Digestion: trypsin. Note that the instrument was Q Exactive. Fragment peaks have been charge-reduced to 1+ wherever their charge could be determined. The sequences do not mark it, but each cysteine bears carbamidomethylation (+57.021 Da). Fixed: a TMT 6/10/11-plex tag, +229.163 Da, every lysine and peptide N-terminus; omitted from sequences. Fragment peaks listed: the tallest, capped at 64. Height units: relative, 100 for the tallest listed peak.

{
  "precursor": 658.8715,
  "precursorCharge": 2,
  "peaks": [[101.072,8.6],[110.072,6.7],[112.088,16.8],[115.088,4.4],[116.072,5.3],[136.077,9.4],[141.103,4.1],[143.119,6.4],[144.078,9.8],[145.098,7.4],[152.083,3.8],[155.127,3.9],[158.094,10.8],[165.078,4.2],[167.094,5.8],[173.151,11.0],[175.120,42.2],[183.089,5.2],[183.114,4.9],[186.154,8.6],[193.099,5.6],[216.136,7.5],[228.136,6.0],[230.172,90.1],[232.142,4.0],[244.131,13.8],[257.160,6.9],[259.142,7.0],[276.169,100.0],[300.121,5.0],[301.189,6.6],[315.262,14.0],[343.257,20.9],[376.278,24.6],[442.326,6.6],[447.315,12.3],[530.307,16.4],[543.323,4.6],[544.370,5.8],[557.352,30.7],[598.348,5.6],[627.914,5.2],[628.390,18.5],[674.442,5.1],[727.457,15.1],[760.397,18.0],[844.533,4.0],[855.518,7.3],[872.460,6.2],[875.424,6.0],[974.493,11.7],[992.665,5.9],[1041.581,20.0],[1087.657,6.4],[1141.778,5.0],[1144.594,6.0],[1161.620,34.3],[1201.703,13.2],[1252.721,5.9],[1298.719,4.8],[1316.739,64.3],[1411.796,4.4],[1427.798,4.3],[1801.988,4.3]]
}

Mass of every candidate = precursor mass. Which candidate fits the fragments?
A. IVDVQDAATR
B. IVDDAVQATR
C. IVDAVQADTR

Answer C: IVDAVQADTR.

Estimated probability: 0.99
Peaks accounted for: 276.169: y2 | 230.172: tag ion | 1316.739: precursor | 175.120: y1 | 557.352: b3 | 343.257: b1 | 1041.581: b8 | 628.390: b4 | 760.397: y7 | 112.088: R-NH3 immonium | 727.457: b5 | 315.262: a1 | 974.493: y9 | 158.094: y1-NH3 | 101.072: Q immonium | 855.518: b6 | 259.142: y2-NH3 | 442.326: b2 | 875.424: y8